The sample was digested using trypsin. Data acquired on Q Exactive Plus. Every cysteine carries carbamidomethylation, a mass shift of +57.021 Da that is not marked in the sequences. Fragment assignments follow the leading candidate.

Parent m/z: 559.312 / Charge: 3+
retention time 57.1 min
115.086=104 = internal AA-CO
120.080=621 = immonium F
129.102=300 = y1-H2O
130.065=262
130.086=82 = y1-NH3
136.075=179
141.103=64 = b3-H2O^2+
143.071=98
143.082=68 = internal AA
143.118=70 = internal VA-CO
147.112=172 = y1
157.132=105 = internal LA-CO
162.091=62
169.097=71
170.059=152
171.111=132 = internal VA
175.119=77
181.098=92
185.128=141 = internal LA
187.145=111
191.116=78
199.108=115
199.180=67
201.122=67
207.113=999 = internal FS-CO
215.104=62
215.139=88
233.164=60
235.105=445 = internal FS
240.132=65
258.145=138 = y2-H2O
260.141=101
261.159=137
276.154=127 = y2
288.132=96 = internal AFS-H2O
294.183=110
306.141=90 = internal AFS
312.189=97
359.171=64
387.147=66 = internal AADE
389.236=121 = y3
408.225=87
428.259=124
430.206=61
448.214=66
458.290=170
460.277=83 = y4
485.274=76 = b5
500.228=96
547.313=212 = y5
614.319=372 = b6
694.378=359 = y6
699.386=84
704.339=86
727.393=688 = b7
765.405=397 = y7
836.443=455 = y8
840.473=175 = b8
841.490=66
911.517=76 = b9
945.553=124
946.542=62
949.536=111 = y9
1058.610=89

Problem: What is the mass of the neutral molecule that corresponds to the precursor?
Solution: 1674.914 Da, which is the difference m/z − 1.00728 multiplied by 3.

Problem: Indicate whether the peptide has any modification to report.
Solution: The answer is no.

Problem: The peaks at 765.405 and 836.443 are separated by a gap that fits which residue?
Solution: Spacing 71.038 -> alanine (A), residue mass 71.037.

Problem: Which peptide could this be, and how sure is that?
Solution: KVAADEILAAFSAIEK (prob. 99%)

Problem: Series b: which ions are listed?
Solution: b5, b6, b7, b8 and b9.

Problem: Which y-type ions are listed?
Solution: y1, y2, y3, y4, y5, y6, y7, y8 and y9.

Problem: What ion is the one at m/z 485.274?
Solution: Identity of m/z 485.274: b5 - the first 5 residues (KVAAD), charge 1+.